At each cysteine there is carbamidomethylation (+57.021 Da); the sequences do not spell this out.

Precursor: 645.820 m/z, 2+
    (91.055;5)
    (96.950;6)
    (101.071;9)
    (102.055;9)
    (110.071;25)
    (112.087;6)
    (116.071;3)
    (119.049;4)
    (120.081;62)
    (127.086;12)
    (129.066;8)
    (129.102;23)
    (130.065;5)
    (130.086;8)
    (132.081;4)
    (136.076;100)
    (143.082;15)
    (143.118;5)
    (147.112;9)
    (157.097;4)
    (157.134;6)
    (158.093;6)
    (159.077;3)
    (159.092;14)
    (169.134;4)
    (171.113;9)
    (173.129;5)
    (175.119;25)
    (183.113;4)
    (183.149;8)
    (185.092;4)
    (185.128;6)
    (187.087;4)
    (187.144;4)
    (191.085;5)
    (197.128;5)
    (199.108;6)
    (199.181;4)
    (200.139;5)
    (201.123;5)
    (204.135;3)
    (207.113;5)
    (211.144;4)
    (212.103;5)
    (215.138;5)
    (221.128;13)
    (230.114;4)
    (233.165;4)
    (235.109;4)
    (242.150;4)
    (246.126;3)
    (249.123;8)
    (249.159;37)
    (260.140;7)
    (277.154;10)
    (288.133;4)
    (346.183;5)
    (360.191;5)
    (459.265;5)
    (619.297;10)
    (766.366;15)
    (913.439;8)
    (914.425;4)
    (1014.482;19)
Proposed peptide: YLTFFCLGNR, probability 0.99
Mods: only the fixed ones
Monoisotopic mass: 1289.6227 Da
Bond coverage: 7 of 9
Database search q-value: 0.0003
Measured neutral mass: 1289.625 Da
Order not shown by the fragments: Y1-L2, G8-N9
Marked peaks: 175.12 -> y1 | 346.18 -> y3 | 459.27 -> y4 | 619.30 -> y5 | 766.37 -> y6 | 913.44 -> y7 | 1014.48 -> y8 | 277.15 -> b2 | 158.09 -> y1-NH3 | 360.19 -> b3-H2O | 249.16 -> a2 | 143.12 -> internal-LG-CO | 171.11 -> internal-LG | 187.14 -> internal-LT-CO | 197.13 -> internal-LT-H2O | 215.14 -> internal-LT | 221.13 -> internal-TF-CO | 249.12 -> internal-TF | 112.09 -> Imm-R-NH3 | 120.08 -> Imm-F | 136.08 -> Imm-Y

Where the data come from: Proteolysis: trypsin. The method of fragmentation was HCD.